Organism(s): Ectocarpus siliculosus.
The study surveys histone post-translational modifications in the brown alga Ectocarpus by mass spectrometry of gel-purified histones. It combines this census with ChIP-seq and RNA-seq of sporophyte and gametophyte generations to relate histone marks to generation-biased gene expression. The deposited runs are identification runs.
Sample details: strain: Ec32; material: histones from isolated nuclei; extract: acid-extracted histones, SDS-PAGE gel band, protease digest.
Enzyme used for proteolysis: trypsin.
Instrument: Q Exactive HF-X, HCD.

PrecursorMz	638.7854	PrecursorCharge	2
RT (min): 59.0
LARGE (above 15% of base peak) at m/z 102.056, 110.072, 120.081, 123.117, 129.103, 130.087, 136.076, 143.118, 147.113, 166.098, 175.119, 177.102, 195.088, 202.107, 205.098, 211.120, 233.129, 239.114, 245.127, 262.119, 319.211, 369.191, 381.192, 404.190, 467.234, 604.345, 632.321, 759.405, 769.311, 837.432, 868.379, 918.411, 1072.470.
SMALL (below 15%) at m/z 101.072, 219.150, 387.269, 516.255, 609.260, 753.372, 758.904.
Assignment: GFGFVSYDNRD - confident
Mods: none | Calculated mass: 1275.5520 Da | Mass error: +3.3 ppm | Cleavages seen: 5 of 10 | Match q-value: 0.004 | From protein: RRM domain-containing protein (Esi_0079_0044, D7G6S0) | Location: 203-213 | Protein's organism: Ectocarpus siliculosus | Residues whose order the peaks leave open: G1-F2, S6-D8, N9-D11
Peak labels:
120.081: imm. F
136.076: imm. Y
177.102: a2
205.098: b2
262.119: b3
404.190: y3
769.311: y6
868.379: y7
1072.470: y9